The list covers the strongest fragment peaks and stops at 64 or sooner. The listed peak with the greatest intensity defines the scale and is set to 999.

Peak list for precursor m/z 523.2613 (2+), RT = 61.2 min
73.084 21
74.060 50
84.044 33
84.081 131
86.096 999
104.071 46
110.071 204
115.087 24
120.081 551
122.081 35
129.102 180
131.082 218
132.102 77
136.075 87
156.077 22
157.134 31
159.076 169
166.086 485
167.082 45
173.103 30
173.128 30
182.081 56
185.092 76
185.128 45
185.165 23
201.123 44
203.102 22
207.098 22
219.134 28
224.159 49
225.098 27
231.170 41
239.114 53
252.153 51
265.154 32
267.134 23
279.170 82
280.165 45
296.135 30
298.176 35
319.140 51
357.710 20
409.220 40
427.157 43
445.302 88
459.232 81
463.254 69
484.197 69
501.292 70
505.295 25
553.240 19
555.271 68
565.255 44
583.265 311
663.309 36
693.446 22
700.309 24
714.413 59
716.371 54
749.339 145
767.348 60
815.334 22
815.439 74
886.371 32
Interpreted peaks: y1 +F 166.086, y2 +L 279.170, y4 +PS 463.254, b2 +HT 239.114, b4 +MN 484.197, b5 +V 583.265, b7 +PS 767.348, b5-18 565.255, b7-18 749.339, a5 555.271, int PS-18 167.082, int SL-28 173.128, int PS 185.092, int SL 201.123, int PSL-18 280.165, int PSL 298.176, immonium T 74.060, immonium L/I 86.096, immonium H 110.071, immonium F 120.081
Sequences that fit:
#1 HTMNVPSLF, 0.99
Mods: none
Chemical formula: C47H72N12O13S
Calculated mass: 1044.5063 Da
Error: +1.7 ppm
Matched intensity: 60%
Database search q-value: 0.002
Organism: Homo sapiens
Probably mixed in: SAADFFSHY, charge 2, m/z 522.72; its peaks: b2 159.076, y1 182.081, y2 319.140, y4 553.240, y5 700.309, y6 815.334, y7 886.371

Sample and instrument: The study covers Homo sapiens and Human immunodeficiency virus 1. Sample details: strain: CD4.221-C*12:02; material: B lymphoblastoid cells; treatment: HIV-1 NL4-3 PolV472A infection; genotype: virus Pol V472A mutant; time: 3 days post infection; extract: HLA class I peptides (W6/32 immunoprecipitation); fraction: odd fraction pool. Take into account that no protease digestion was applied to these peptides. MS/MS acquired on Q Exactive HF.